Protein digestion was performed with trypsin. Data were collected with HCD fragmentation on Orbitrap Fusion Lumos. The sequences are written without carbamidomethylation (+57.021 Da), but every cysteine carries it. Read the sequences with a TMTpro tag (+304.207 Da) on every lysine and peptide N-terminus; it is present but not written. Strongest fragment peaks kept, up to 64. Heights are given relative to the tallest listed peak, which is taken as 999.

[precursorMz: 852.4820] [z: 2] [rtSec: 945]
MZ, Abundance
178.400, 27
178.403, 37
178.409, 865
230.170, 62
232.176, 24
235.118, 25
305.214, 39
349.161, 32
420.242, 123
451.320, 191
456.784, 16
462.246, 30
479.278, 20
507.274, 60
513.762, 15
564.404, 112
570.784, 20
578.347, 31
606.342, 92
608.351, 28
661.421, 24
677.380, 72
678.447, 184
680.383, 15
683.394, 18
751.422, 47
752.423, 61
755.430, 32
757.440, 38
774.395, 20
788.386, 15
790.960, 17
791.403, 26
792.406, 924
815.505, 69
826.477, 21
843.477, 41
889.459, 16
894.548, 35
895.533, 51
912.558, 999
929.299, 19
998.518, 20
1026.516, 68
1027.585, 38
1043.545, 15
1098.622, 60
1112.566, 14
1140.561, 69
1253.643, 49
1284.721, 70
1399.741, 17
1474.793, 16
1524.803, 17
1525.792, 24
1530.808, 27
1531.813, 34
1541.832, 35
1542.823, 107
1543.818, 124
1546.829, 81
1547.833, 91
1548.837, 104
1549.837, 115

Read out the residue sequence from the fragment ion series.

Precursor neutral mass is 1702.949 Da (m/z 852.4820, charge state 2+).

y ladder as read from the C-terminus, with water plus a proton (19.018) as the base:
y1 451.320: +432.302 = K(+304.21)
y2 564.404: +113.084 = L/I
y3 678.447: +114.043 = N
y4 815.505: +137.058 = H
y5 912.558: +97.053 = P
y6 1027.585: +115.027 = D
y7 1098.622: +71.037 = A
y? 1284.721: +186.099 = tentatively W, or S + V, order unknown
What remains between the final y ion and the whole peptide (MH+)? 419.24 = D with the terminal +304.21

b series read N-terminus first; origin at a proton (1.007):
b1 420.242: +419.235 = D with the terminal +304.21
b2 507.274: +87.032 = S
b3 606.342: +99.068 = V
b4 677.380: +71.038 = A
b5 792.406: +115.026 = D
b6 889.459: +97.053 = P
b7 1026.516: +137.057 = H
b8 1140.561: +114.045 = N
b9 1253.643: +113.082 = L/I
Subtract the last b ion from the whole peptide (MH+, less water): 432.30 = K(+304.21)

The matched peptide is DSVADPHNLK, calculated mass 1702.950 Da. The steps do not tell L from I, so the letters chosen there are not shown by the ladders.

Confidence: 99%
Peak identities:
912.558 → y5
792.406 → b5
451.320 → y1
678.447 → y3
420.242 → b1
564.404 → y2
606.342 → b3
677.380 → b4
1284.721 → y9
1140.561 → b8
815.505 → y4
1026.516 → b7
507.274 → b2
1098.622 → y7
895.533 → y5-NH3
1253.643 → b9
843.477 → precursor-H2O²⁺
305.214 → tag ion
1027.585 → y6
349.161 → int PHN
578.347 → a3
462.246 → int PHNL
235.118 → int PH
661.421 → y3-NH3
774.395 → b5-H2O
479.278 → a2
998.518 → a7
570.784 → b8²⁺
889.459 → b6
456.784 → y5²⁺
513.762 → b7²⁺
1112.566 → a8